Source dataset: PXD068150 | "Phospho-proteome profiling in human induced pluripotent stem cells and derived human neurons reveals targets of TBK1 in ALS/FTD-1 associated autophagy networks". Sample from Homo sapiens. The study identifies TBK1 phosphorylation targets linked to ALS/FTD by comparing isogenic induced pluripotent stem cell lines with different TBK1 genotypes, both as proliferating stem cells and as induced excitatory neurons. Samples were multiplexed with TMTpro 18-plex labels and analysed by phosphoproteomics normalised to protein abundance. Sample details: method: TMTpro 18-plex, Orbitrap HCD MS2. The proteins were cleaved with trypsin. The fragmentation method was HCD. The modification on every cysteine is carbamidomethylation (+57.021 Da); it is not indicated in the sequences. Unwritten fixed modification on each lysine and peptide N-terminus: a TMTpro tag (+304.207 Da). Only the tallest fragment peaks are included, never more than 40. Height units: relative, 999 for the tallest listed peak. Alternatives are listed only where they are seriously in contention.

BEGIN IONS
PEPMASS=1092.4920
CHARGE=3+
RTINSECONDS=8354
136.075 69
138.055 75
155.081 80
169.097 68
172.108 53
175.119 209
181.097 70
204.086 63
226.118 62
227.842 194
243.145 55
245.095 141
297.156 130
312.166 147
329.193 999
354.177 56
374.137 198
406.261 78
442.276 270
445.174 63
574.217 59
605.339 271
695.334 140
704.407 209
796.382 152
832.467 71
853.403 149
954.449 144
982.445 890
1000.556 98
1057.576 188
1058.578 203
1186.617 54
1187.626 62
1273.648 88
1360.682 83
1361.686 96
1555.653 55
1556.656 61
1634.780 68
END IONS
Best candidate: TCETGEPM(+15.99)EAESGDTSSEGPAQVYLPGR (high, 99%)
Mods: oxidation on M8
Precursor error: -0.8 ppm
Share of listed intensity explained: 91%
Protein: Glutamate-rich WD repeat-containing protein 1 (GRWD1, Q9BQ67)
Location: 10-37
Observed mass: 3274.454 Da
Marked peaks: 175.119 is y1, 329.193 is y3, 442.276 is y4, 605.339 is y5, 704.407 is y6, 832.467 is y7, 1000.556 is y9, 1057.576 is y10, 1186.617 is y11, 1273.648 is y12, 1360.682 is y13, 406.261 is b1, 695.334 is b3, 796.382 is b4, 853.403 is b5, 982.445 is b6, 1555.653 is b11, 312.166 is y3-NH3, 954.449 is a6, 155.081 is GP internal, 169.097 is PA internal, 226.118 is GPA internal, 245.095 is PM(+15.99) internal, 297.156 is PAQ internal, 354.177 is GPAQ internal, 374.137 is EPM(+15.99) internal, 445.174 is PM(+15.99)EA internal, 574.217 is PM(+15.99)EAE internal, 136.075 is Y immonium, 1058.578 is y10 iso1, 1187.626 is y11 iso1, 1361.686 is y13 iso1, 1556.656 is b11 iso1